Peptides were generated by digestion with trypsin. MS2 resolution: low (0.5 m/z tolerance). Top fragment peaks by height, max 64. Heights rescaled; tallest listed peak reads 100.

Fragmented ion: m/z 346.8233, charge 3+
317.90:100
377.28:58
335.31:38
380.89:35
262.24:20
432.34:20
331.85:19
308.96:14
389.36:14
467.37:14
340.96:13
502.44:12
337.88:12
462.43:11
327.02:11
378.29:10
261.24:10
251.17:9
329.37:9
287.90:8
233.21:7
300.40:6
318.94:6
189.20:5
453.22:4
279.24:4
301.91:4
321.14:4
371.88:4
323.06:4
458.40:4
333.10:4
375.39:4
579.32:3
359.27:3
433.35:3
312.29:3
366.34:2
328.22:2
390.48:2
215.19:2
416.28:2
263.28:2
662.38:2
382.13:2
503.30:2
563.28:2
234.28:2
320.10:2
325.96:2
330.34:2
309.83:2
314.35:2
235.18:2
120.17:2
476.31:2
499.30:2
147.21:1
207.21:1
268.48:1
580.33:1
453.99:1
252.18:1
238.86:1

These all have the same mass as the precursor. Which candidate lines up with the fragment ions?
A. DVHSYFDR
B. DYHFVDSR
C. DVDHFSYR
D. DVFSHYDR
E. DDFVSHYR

(B)

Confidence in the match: 90%
Fragment assignments: y3+ (377.28), y6++ (380.89), y2+ (262.24), b5++ (331.85), b6++ (389.36), precursor-H2O+++ (340.96), y7++ (462.43), y3+ M+1 (378.29), a2+ (251.17), b2+ (279.24), y5++ (312.29), b3+ (416.28), b5+ (662.38)